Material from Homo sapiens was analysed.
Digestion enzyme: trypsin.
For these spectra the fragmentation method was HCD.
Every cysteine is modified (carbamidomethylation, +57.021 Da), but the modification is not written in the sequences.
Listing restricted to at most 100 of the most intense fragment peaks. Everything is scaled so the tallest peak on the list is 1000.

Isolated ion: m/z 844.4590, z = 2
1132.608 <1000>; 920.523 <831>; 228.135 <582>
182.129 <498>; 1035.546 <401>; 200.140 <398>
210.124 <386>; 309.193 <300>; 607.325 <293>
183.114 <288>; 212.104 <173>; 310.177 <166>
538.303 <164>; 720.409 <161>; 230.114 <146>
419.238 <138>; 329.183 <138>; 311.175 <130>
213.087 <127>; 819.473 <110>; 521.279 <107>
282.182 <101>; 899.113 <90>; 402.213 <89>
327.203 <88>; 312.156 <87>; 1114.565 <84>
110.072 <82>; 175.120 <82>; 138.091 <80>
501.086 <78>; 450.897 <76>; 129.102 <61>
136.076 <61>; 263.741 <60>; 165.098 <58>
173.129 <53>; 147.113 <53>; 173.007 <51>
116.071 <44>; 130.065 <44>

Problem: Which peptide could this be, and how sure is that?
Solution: QVVQTPN(+0.98)TVLSTPFR
How sure: firm

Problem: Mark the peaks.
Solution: 1132.608 is y10 | 920.523 is y8 | 228.135 is b2 | 1035.546 is y9 | 200.140 is a2 | 210.124 is b2-H2O | 309.193 is b3-H2O | 607.325 is y5 | 212.104 is internal QT-H2O | 310.177 is b3-NH3 | 538.303 is b5-H2O | 720.409 is y6 | 230.114 is internal QT | 419.238 is y3 | 329.183 is internal VQT | 311.175 is internal VQT-H2O | 213.087 is internal PN(+0.98) | 819.473 is y7 | 402.213 is y3-NH3 | 327.203 is b3 | 175.120 is y1

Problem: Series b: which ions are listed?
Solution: b2 and b3.

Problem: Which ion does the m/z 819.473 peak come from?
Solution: m/z 819.473 represents y7, namely the last 7 residues (VLSTPFR), charge 1+.

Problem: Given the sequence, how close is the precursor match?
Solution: Compared with the calculated m/z (844.4543), the error amounts to +5.5 ppm.